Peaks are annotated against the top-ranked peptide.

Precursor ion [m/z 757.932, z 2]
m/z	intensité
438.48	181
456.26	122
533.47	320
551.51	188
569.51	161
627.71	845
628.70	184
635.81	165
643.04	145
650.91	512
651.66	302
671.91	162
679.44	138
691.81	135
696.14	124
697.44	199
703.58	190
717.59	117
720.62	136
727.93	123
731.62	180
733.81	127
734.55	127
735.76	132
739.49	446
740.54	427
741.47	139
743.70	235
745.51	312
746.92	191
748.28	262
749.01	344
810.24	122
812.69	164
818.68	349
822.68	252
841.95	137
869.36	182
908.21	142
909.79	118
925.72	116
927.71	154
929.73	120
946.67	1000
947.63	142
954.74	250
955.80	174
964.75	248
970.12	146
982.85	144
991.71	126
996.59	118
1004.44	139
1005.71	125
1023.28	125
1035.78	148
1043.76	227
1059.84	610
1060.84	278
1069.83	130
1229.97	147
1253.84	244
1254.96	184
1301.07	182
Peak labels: {"b5-H2O": 438.48, "y5": 533.47, "b6-H2O": 551.51, "b6": 569.51, "y13 2+": 650.91, "y7": 703.58, "p-H2O 2+": 749.01, "b8": 812.69, "y8": 818.68, "y9": 946.67, "y9 isotope": 947.63, "a10": 954.74, "b10-H2O": 964.75, "b10": 982.85, "y10": 1059.84, "y10 isotope": 1060.84, "b11": 1069.83, "y12": 1229.97, "b13": 1253.84, "b13 isotope": 1254.96}
Candidates:
- TIAGLIQDGISAISR: 0.99
Chemical formula: C65H115N19O22 | Calculated mass: 1513.8464 Da | Explained intensity: 41% | Backbone bonds with an ion: 9 of 14 | Source protein: SAC domain-containing protein (SELMODRAFT_173342, D8RQA4) | Location: 463-477 | Species: Selaginella moellendorffii | Precursor neutral mass: 1513.849 Da | Stretches of unproven order: T1-I2, G4-L5, G9-I10, A12-I13, S14-R15

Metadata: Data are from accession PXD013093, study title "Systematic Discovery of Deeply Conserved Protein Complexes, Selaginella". Sample species: Selaginella moellendorffii. Experimental condition: run type: fraction series; material: green tissue; extract: native protein extract, size exclusion chromatography; fraction: SEC fraction 04. The protease here was trypsin. What were the spectra measured on? Orbitrap Fusion Lumos. Low-resolution MS/MS; allow 0.5 m/z on fragment masses.